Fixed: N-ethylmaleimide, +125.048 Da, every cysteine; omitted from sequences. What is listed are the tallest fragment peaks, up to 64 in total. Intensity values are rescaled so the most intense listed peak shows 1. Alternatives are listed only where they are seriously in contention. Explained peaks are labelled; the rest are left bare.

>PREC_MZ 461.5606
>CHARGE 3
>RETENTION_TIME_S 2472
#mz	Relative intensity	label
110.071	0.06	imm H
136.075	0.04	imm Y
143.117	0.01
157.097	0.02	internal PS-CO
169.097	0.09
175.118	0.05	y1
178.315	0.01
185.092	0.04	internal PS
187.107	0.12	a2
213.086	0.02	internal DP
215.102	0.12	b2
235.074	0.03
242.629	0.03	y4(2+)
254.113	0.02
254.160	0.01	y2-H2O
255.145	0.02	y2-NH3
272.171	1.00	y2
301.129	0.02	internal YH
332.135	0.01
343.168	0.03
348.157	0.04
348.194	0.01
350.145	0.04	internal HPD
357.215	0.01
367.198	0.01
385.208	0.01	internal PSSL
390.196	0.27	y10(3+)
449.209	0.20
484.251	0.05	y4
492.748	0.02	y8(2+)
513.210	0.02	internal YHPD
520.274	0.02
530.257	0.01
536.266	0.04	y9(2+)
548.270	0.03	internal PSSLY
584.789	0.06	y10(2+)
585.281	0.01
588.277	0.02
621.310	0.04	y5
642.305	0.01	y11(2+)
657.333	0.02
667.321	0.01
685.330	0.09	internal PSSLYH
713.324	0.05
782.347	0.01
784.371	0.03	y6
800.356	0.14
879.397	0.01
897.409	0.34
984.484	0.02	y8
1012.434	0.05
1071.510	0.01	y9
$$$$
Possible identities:
- VDPSSLYHPDPR, 99%
Modified residues: none
Calculated mass: 1381.6626 Da
Error: -1.9 ppm
Intensity explained: 66%
Observed mass: 1381.660 Da

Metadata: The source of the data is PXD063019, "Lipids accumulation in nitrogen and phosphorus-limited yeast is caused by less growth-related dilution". The study's record names Yarrowia lipolytica and Rhodotorula toruloides. Sample conditions: strain: IFO0880; material: cells; method: label-free data-dependent acquisition, Orbitrap Fusion Lumos. Protein digestion was performed with trypsin. The method of fragmentation was HCD.